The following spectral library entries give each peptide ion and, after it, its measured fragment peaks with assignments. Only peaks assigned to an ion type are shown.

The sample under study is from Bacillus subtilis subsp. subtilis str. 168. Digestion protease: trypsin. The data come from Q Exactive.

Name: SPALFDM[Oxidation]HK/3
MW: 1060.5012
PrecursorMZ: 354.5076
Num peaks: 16
110.072 32 imm(H)
120.081 100 imm(F)
129.102 20 y1-H2O
130.086 11 y1-NH3
147.113 11 y1
157.097 25 a2
185.092 10 b2
266.161 9 y2-H2O
282.180 9 int PAL
284.173 11 y2
431.213 6 y3
482.236 5 y4-CH4SO
546.233 9 y4
629.303 15 y5-CH4SO
693.305 16 y5
806.397 3 y6
How sure: 99%

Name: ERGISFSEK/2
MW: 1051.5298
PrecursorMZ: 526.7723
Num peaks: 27
102.056 31 a1
120.081 29 imm(F)
129.102 98 y1-H2O
130.086 78 y1-NH3
147.113 100 y1
199.071 6 int SE-H2O
217.081 6 int SE
235.107 3 int SF
258.145 33 y2-H2O
269.123 8 b2-NH3
276.155 17 y2
286.152 5 b2
345.176 6 y3-H2O
363.188 17 y3
462.250 8 y8^2
517.768 10 parent-H2O^2
543.287 13 b5
597.287 8 y5
662.363 12 a6
690.358 21 b6
749.392 15 a7
759.380 18 b7-H2O
767.385 7 y7
777.388 30 b7
878.437 33 a8
888.427 3 b8-H2O
906.431 48 b8
How sure: 99%

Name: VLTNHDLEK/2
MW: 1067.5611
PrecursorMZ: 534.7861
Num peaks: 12
110.072 7 imm(H)
129.102 29 y1-H2O
130.087 21 y1-NH3
147.113 37 y1
185.165 100 a2
213.160 28 b2
389.237 11 y3
504.268 13 y4
641.333 7 y5
755.371 11 y6
856.408 47 y7
969.518 7 y8
How sure: 99%